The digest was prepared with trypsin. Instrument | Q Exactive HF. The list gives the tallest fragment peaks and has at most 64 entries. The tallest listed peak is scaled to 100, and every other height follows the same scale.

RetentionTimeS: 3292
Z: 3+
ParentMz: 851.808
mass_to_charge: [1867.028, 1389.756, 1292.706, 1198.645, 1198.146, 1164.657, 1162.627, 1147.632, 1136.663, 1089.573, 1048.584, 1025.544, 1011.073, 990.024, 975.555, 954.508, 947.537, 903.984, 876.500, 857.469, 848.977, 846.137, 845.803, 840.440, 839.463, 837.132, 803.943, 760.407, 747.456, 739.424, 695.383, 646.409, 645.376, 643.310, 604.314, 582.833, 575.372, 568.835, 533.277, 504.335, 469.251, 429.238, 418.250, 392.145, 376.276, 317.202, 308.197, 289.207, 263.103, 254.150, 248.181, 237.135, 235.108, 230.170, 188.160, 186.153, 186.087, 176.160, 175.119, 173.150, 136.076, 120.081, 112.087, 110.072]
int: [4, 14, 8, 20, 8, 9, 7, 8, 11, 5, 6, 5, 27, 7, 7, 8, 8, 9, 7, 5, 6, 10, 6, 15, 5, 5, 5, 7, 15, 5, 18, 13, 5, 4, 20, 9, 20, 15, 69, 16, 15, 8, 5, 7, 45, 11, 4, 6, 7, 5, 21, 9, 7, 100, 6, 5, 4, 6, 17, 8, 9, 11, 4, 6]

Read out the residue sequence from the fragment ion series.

Neutral precursor mass: 2552.402 Da, from m/z 851.808 at charge 3+.

The y series goes from the C-terminus, and its starting value is water plus a proton (19.018):
y1 376.276: +357.258 = K(+229.16)
y2 504.335: +128.059 = Q
y3 575.372: +71.037 = A
y4 646.409: +71.037 = A
y5 747.456: +101.047 = T
y6 876.500: +129.044 = E
y7 947.537: +71.037 = A
y8 1048.584: +101.047 = T
y10 1292.706: +244.122 = a gap (could be F + P, or L/I + M, in either order)
y11 1389.756: +97.050 = P
Delta (MH+ - last y): 1163.65 = a stretch of undetermined residues

b series, N-terminal end first, starting from the mass of a proton (1.007):
b1 317.202: +316.195 = S with the terminal +229.16
b2 418.250: +101.048 = T
b3 533.277: +115.027 = D
b4 604.314: +71.037 = A
b6 857.469: +253.155 = a gap (could be P + R, in either order)
b? 1164.657: +307.188 = a stretch of undetermined residues

Partial sequence: [+229.1629]-STDA[253.155 Da][307.188 Da]P[244.122 Da]TAETAAQK[+229.1629].

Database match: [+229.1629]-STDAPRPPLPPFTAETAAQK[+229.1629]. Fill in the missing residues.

253.155 = PR (calculated 253.154)
307.188 = PPL (calculated 307.190)
244.122 = PF (calculated 244.121)
The peptide's calculated mass is 2552.400 Da.

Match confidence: 99%
Ion assignments: 112.087: Imm-R-NH3 | 120.081: Imm-F | 230.170: whole tag | 289.207: a1+ | 308.197: internal PPL | 317.202: b1+ | 376.276: y1+ | 418.250: b2+ | 429.238: b6++ | 469.251: b7-NH3++ | 504.335: y2+ | 533.277: b3+ | 575.372: y3+ | 582.833: b9++ | 604.314: b4+ | 643.310: internal PPFTAE | 646.409: y4+ | 695.383: y11++ | 747.456: y5+ | 803.943: b13++ | 839.463: b14++ | 840.440: b6-NH3+ | 845.803: precursor-H2O+++ | 846.137: precursor-NH3+++ | 848.977: y14++ | 857.469: b6+ | 876.500: y6+ | 903.984: b15++ | 947.537: y7+ | 975.555: y16++ | 990.024: b17++ | 1011.073: y17++ | 1025.544: b18++ | 1048.584: y8+ | 1089.573: b19++ | 1136.663: a9+ | 1147.632: b9-NH3+ | 1164.657: b9+ | 1292.706: y10+ | 1389.756: y11+